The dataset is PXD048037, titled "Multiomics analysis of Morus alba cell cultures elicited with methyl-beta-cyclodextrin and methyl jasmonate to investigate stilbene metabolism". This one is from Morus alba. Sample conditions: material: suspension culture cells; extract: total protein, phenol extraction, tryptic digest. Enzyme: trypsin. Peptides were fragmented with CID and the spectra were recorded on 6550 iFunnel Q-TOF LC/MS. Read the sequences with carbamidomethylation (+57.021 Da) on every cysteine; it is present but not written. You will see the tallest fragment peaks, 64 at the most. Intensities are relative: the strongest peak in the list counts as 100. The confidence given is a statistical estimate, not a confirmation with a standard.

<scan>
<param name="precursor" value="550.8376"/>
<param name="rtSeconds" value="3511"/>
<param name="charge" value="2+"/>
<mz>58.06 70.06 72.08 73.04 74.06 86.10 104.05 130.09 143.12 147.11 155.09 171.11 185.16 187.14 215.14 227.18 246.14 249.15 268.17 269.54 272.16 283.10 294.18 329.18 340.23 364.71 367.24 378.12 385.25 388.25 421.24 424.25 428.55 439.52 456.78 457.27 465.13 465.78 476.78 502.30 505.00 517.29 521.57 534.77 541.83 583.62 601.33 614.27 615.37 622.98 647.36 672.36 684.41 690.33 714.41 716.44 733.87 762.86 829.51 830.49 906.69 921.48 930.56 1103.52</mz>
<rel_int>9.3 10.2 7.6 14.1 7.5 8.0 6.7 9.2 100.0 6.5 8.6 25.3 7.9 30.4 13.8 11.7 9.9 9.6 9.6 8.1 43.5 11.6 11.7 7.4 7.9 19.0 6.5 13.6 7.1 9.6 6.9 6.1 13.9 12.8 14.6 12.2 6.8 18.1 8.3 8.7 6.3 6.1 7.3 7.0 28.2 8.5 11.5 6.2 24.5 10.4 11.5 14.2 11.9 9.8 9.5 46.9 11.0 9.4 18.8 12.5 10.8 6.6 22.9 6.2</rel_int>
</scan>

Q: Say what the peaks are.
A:
- 72.08: imm(V)
- 74.06: imm(T)
- 86.10: imm(L/I)
- 130.09: y1-NH3
- 143.12: a2
- 147.11: y1
- 171.11: b2
- 187.14: internal-TI-CO
- 215.14: internal-TI
- 272.16: b3
- 329.18: internal-TLN
- 367.24: b4-H2O
- 385.25: b4
- 388.25: y3
- 456.78: y8-H2O^2
- 457.27: y8-NH3^2
- 465.78: y8^2
- 502.30: y4
- 541.83: precursor-H2O^2
- 615.37: y5
- 716.44: y6
- 829.51: y7
- 930.56: y8

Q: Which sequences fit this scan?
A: AVTITLNIQK
ID confidence: very strong
Close rivals: none in contention

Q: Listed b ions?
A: b2, b3 and b4.

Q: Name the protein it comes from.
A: Serine hydroxymethyltransferase (L484_026837, W9RUJ2, Morus notabilis), residues 415 to 424.

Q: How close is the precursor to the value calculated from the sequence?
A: Theory gives m/z 550.8373; the error is then +0.5 ppm.

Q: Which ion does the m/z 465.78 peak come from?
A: The peak at m/z 465.78 is assigned to y8^2, which represents the last 8 residues (TITLNIQK), charge 2+.